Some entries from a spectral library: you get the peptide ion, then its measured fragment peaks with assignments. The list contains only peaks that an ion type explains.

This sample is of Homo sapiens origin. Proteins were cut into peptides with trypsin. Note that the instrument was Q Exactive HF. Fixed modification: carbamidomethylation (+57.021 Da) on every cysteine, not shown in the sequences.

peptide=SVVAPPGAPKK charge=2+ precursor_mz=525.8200
129.10 100 y1-H2O+
147.11 13 y1+
159.11 54 a2+
169.10 11 b2-H2O+
187.11 47 b2+
286.18 34 b3+
323.17 10 APPG internal
347.71 40 y7++
372.26 12 y3+
597.37 8 y6+
694.43 50 y7+
765.46 32 y8+
864.54 13 y9+
Certainty: firm

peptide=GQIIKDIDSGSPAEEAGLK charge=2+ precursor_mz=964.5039
129.10 38 y1-H2O+
186.09 100 b2+
299.17 75 b3+
517.30 9 y5+
655.38 12 b6+
758.89 27 y15++
814.42 37 y8+
883.47 13 y9-H2O+
958.48 10 y10+
1045.51 39 y11+
1160.54 36 y12+
1273.63 16 y13+
1388.65 52 y14+
1516.75 35 y15+
Certainty: firm

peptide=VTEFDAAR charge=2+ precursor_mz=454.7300
102.06 8 immonium E
112.09 6 immonium R-NH3
120.08 32 immonium F
158.09 7 y1-NH3+
173.13 78 a2+
175.12 76 y1+
183.11 31 b2-H2O+
187.07 5 DA internal
201.12 33 b2+
203.10 22 TE-CO internal
231.10 11 TE internal
246.16 6 y2+
281.64 10 y5-NH3++
317.19 77 y3+
432.22 37 y4+
579.29 79 y5+
690.32 9 y6-H2O+
708.33 100 y6+
809.38 77 y7+
Certainty: good